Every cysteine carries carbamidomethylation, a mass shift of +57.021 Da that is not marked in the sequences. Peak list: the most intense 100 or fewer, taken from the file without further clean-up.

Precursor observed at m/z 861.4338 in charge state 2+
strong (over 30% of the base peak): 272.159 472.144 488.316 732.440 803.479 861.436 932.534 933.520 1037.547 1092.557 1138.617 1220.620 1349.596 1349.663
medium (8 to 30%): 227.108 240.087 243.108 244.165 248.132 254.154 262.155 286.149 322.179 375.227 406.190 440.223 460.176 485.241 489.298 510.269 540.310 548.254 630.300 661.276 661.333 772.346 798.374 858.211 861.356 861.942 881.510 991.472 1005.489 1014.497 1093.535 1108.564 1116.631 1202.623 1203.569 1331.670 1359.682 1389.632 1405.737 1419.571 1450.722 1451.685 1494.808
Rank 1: GLTTEQCEAMIILSR, secure, 99%
Modifications: only the fixed ones; Monoisotopic mass: 1720.8488 Da; Matched intensity: 44%
Fragment annotation:
- 244.17: a3
- 254.15: b3-H2O
- 262.16: y2
- 272.16: b3
- 488.32: y4
- 630.30: b6
- 732.44: y6
- 772.35: b7-H2O
- 803.48: y7
- 861.44: parent^2+
- 861.94: parent^2+ isotope
- 932.53: y8
- 1092.56: y9
- 1202.62: y10-H2O
- 1203.57: y10-NH3
- 1220.62: y10
- 1331.67: y11-H2O
- 1349.66: y11
- 1450.72: y12

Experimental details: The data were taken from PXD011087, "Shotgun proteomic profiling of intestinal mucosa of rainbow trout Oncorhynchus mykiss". Species sampled: Oncorhynchus mykiss. Conditions of this sample: material: posterior intestinal mucosa; treatment: mock exposure (sterile tryptic soya broth); time: 3 days post exposure; extract: FASP tryptic digest. Proteins were cut into peptides with trypsin. Note that the instrument was TripleTOF 5600.